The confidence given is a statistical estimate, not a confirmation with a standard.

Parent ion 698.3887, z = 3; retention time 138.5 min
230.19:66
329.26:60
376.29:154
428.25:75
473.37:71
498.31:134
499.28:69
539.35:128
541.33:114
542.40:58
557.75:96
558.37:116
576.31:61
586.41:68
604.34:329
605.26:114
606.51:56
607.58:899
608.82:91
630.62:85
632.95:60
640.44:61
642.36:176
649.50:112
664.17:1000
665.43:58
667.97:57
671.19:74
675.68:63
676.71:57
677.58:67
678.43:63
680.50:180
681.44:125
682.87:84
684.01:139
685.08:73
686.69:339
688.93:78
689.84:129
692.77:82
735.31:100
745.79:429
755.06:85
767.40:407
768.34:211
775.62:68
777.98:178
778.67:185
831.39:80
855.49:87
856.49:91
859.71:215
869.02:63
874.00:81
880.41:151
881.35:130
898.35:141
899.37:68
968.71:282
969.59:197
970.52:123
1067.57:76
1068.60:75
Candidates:
* [TMT6plex]-LVPELSDMVIYC[Nethylmaleimide]K[TMT6plex] [fairly confident, 90%]
Precursor mass error: +4.2 ppm; Bond coverage: 6 of 12; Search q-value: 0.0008; Source protein: 1-phosphatidylinositol 4,5-bisphosphate phosphodiesterase delta-1 (Plcd1, Q8R3B1); Location: 488-500; Species: Mus musculus; Measured neutral mass: 2092.144 Da
Peak labels:
y1 376.29
b3 539.35
b8 2+ 557.75
y2-H2O 586.41
y2 604.34
y2 isotope 605.26
b9 2+ 607.58
a4 640.44
b10 2+ 664.17
p-H2O 3+ 692.77
b11 2+ 745.79
y3 767.40
y3 isotope 768.34
y10 2+ 777.98
b12 2+ 859.71
y4 880.41

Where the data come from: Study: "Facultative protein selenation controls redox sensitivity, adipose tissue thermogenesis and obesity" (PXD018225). Organism(s): Mus musculus. Protein digestion was performed with trypsin. Fragmentation: CID; instrument: LTQ Orbitrap Velos. Fragment m/z values are accurate only to about 0.5.